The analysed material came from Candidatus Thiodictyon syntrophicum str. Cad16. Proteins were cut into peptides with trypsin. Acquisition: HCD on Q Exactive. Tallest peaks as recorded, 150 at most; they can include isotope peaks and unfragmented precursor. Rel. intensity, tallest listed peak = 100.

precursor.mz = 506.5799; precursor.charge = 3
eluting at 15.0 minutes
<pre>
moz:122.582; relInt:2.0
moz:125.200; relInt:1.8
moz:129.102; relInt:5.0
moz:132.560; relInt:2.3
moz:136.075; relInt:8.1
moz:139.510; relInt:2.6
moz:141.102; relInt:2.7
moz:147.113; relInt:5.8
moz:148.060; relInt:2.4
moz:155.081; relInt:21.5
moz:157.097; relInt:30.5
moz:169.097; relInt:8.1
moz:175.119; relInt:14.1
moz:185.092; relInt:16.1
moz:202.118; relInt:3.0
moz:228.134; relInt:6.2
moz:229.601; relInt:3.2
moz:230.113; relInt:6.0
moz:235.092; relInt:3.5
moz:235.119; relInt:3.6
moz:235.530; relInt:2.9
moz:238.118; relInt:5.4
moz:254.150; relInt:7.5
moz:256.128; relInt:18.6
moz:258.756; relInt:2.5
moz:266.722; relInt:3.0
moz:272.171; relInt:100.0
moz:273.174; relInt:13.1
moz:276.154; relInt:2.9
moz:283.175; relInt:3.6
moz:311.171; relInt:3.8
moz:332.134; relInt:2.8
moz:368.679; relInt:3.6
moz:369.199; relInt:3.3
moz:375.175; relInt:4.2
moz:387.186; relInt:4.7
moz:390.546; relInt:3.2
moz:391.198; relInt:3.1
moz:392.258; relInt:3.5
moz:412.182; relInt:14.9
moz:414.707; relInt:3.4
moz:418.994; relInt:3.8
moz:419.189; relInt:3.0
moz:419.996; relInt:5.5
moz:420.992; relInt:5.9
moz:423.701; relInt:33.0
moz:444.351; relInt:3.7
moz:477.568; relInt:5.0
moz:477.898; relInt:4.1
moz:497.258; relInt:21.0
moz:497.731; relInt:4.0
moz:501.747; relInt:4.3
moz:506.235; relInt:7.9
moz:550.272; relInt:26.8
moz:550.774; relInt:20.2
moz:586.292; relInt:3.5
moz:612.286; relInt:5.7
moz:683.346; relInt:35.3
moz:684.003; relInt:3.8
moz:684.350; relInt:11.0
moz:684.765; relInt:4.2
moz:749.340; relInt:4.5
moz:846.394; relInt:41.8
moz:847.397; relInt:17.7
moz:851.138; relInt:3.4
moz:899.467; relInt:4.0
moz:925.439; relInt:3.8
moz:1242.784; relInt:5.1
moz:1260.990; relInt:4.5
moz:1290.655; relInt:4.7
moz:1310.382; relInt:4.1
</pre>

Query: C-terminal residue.
Arginine (R)

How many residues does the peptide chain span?
Number of residues: 14.

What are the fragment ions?
y1 175.119 | y3 369.199 | y4 497.258 | y5 612.286 | y6 749.340 | y6++ 375.175 | y7 846.394 | y7++ 423.701 | y9++ 501.747 | y10++ 550.272 | y13+++ 477.568 | b2 185.092 | b3 256.128 | b4 419.189 | b3-H2O 238.118 | a2 157.097 | a3 228.134 | a4 391.198 | int PA-CO 141.102 | int PG 155.081 | int PA 169.097 | int PH 235.119 | int PGV 254.150 | imm(Y) 136.075 | y13+++ iso1 477.898 | y10++ iso1 550.774 | y7 iso1 847.397

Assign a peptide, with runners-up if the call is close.
SPAYPGVPHDQGHR, 0.99